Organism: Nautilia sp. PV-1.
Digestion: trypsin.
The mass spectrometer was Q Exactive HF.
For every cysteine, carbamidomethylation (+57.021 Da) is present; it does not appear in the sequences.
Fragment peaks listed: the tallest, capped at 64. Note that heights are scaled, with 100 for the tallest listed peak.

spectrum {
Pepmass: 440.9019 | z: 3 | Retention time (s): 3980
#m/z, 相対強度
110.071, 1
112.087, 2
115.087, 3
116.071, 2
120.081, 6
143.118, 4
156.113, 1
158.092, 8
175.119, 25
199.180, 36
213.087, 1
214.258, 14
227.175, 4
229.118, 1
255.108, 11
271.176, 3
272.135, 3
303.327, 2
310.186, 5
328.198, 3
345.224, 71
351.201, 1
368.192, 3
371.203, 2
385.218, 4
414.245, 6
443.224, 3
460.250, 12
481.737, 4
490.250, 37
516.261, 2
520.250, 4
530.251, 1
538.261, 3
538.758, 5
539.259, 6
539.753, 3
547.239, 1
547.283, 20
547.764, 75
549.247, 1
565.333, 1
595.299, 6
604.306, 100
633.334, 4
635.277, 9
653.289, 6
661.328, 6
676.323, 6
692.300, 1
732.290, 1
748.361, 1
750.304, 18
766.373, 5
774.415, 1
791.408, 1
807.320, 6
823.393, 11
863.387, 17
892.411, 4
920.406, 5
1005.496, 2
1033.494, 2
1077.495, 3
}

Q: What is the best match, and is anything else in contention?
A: IIDRFESN[+0.9840]GLR
Est. probability: 99%

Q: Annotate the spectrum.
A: 175.119 is y1, 345.224 is y3, 460.250 is y4, 547.283 is y5, 676.323 is y6, 823.393 is y7, 490.250 is y8 2+, 547.764 is y9 2+, 604.306 is y10 2+, 227.175 is b2, 774.415 is b6, 1033.494 is b9, 158.092 is y1-NH3, 271.176 is y2-NH3, 328.198 is y3-NH3, 443.224 is y4-NH3, 530.251 is y5-NH3, 481.737 is y8-NH3 2+, 1077.495 is y9-NH3, 538.758 is y9-H2O 2+, 595.299 is y10-H2O 2+, 199.180 is a2, 1005.496 is a9, 229.118 is internal ID, 272.135 is internal DR, 385.218 is internal IDR, 520.250 is internal RFES, 112.087 is immonium R-NH3, 120.081 is immonium F, 539.259 is y9-H2O 2+ iso1